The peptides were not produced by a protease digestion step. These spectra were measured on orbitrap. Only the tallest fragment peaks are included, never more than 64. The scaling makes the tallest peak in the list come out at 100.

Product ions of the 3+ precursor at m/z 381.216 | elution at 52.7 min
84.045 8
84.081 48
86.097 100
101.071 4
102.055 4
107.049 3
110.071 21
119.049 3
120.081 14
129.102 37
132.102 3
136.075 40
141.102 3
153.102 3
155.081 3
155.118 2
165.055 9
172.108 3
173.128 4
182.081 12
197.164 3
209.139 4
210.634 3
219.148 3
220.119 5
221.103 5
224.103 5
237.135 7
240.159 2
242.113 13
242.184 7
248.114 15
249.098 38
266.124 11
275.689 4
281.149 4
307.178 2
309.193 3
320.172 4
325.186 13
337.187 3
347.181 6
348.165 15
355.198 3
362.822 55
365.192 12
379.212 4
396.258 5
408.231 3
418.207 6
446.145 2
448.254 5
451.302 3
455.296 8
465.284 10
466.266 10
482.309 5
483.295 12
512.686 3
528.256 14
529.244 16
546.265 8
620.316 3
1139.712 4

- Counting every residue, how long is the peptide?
  The peptide is 10 residues long.

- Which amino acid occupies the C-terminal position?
  The residue is tyrosine (Y).

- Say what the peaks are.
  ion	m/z
y1 +Y	182.08
y2 +V	281.15
y3 +H	418.21
y4 +Q	546.27
b2 +KL	242.18
b4 +PG	396.26
b5 +S	483.30
y4-18	528.26
y4-17	529.24
b5-18	465.28
b5-17	466.27
a5	455.30
internal PGS-18	224.10
internal PGS	242.11
internal LPGS	355.20
internal QHV	365.19
internal PGSIQH	620.32
Imm-Q-17	84.05
Imm-K-17	84.08
Imm-L/I	86.10
Imm-Q	101.07
Imm-H	110.07
Imm-Y	136.08

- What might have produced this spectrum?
  KLPGSIQHVY (99%)